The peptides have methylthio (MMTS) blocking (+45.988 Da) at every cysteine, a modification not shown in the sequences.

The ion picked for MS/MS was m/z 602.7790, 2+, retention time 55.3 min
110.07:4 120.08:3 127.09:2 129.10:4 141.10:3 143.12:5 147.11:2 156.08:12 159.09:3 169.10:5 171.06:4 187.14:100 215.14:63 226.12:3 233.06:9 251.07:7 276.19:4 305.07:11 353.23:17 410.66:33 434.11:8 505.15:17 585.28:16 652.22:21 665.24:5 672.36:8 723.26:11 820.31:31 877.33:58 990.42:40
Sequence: TLLGPAFAECH
How sure: very high
Formula: C53H81N13O15S2
Precursor error: +1.5 ppm
Explained intensity: 84%
Bond coverage: 9 of 10
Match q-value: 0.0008
Source protein: Mucin-5B (MUC5B, Q9HC84)
Precursor neutral mass: 1203.543 Da
Order not fixed by the main ion series: T1-L2
Peaks accounted for:
- Imm-H, 110.07
- Imm-F, 120.08
- internal PA-CO, 141.10
- y1+, 156.08
- internal PA, 169.10
- a2+, 187.14
- b2+, 215.14
- internal GPA, 226.12
- y2+, 305.07
- y7++, 410.66
- y3+, 434.11
- y4+, 505.15
- y5+, 652.22
- internal PAFAEC, 665.24
- y6+, 723.26
- y7+, 820.31
- y8+, 877.33
- y9+, 990.42

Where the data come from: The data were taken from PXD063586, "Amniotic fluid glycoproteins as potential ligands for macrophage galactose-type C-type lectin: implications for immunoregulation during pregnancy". Sample origin: Homo sapiens. Enzyme used for proteolysis: trypsin. Measured on Orbitrap Exploris 480.